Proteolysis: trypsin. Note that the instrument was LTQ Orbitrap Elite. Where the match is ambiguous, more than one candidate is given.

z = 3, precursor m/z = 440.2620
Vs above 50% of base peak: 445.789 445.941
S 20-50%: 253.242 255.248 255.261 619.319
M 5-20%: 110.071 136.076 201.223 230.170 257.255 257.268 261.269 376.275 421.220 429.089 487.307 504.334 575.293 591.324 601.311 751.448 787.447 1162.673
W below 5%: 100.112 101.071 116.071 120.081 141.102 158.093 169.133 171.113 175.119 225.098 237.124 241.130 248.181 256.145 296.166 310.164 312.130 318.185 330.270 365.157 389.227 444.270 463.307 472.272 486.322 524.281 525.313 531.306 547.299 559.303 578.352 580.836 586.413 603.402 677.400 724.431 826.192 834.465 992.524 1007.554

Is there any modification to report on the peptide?
Yes, it bears a TMT 6/10/11-plex tag on K9.

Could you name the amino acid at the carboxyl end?
K, that is, lysine.

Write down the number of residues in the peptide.
Number of residues: 9.

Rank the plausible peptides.
YTRPTPVQK[+229.1629], confident, 99%

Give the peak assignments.
376.275: y1, 504.334: y2, 603.402: y3, 578.352: y8++, 421.220: b3, 619.319: b5, 310.164: b5++, 486.322: y2-H2O, 487.307: y2-NH3, 601.311: b5-H2O, 237.124: a2, 591.324: a5, 101.071: imm. Q, 136.076: imm. Y, 230.170: tag ion

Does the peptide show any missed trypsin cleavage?
Zero.

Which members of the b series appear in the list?
b3 and b5.

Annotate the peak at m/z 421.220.
m/z 421.220 corresponds to b3, i.e. the first 3 residues (YTR), charge 1+.

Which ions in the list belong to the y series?
y1, y2, y3 and y8.